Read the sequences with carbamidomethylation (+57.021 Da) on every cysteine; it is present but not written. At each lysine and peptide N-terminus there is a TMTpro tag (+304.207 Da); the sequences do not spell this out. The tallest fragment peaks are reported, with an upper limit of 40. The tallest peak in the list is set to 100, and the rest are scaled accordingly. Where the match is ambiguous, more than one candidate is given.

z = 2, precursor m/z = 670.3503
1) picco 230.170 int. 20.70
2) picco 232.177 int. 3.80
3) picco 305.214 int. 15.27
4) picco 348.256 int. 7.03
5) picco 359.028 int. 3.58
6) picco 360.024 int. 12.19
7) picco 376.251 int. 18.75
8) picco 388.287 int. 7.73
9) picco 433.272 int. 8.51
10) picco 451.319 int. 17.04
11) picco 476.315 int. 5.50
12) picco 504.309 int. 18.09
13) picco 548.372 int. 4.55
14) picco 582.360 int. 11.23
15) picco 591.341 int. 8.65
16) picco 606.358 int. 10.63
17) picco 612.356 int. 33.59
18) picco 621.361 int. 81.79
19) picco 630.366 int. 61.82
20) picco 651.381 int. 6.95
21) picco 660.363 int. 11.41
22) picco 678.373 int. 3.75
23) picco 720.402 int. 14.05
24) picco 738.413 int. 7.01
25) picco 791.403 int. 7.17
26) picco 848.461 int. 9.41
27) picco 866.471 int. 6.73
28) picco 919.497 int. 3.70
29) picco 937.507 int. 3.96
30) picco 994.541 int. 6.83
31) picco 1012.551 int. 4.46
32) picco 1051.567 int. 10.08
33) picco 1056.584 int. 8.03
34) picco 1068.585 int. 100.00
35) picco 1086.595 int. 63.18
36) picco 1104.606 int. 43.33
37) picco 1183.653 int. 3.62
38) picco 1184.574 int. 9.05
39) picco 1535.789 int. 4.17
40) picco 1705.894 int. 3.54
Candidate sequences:
- AGASS(ph)MK 99%
Calculated monoisotopic mass: 1338.6864 Da; Cleavages seen: 6 of 6; Protein: Sorting nexin-9 (Snx9, Q91VH2); Residues: 196-202; Order not fixed by the main ion series: none
Interpreted peaks:
1) picco 230.170 int. 20.70 (?)
2) picco 232.177 int. 3.80 (?)
3) picco 305.214 int. 15.27 (whole tag)
4) picco 348.256 int. 7.03 (a(1)+)
5) picco 359.028 int. 3.58 (?)
6) picco 360.024 int. 12.19 (?)
7) picco 376.251 int. 18.75 (b(1)+)
8) picco 388.287 int. 7.73 (?)
9) picco 433.272 int. 8.51 (b(2)+)
10) picco 451.319 int. 17.04 (y(1)+)
11) picco 476.315 int. 5.50 (a(3)+)
12) picco 504.309 int. 18.09 (b(3)+)
13) picco 548.372 int. 4.55 (?)
14) picco 582.360 int. 11.23 (y(2)+)
15) picco 591.341 int. 8.65 (b(4)+)
16) picco 606.358 int. 10.63 (?)
17) picco 612.356 int. 33.59 (?)
18) picco 621.361 int. 81.79 (precursor-H3PO4++)
19) picco 630.366 int. 61.82 (?)
20) picco 651.381 int. 6.95 (y(3)-H3PO4+)
21) picco 660.363 int. 11.41 (b(5)-H3PO4+)
22) picco 678.373 int. 3.75 (?)
23) picco 720.402 int. 14.05 (?)
24) picco 738.413 int. 7.01 (y(4)-H3PO4+)
25) picco 791.403 int. 7.17 (b(6)-H3PO4+)
26) picco 848.461 int. 9.41 (?)
27) picco 866.471 int. 6.73 (y(6)-H3PO4+)
28) picco 919.497 int. 3.70 (?)
29) picco 937.507 int. 3.96 (?)
30) picco 994.541 int. 6.83 (?)
31) picco 1012.551 int. 4.46 (?)
32) picco 1051.567 int. 10.08 (?)
33) picco 1056.584 int. 8.03 (?)
34) picco 1068.585 int. 100.00 (?)
35) picco 1086.595 int. 63.18 (?)
36) picco 1104.606 int. 43.33 (?)
37) picco 1183.653 int. 3.62 (?)
38) picco 1184.574 int. 9.05 (?)
39) picco 1535.789 int. 4.17 (?)
40) picco 1705.894 int. 3.54 (?)

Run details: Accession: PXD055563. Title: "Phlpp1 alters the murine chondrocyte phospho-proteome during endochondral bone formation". organism=Mus musculus. The sample: material: chondrocytes; extract: phosphopeptide enriched (Fe-NTA); fraction: 11. Proteins were proteolysed with trypsin. The instrument in this experiment was Orbitrap Fusion Lumos.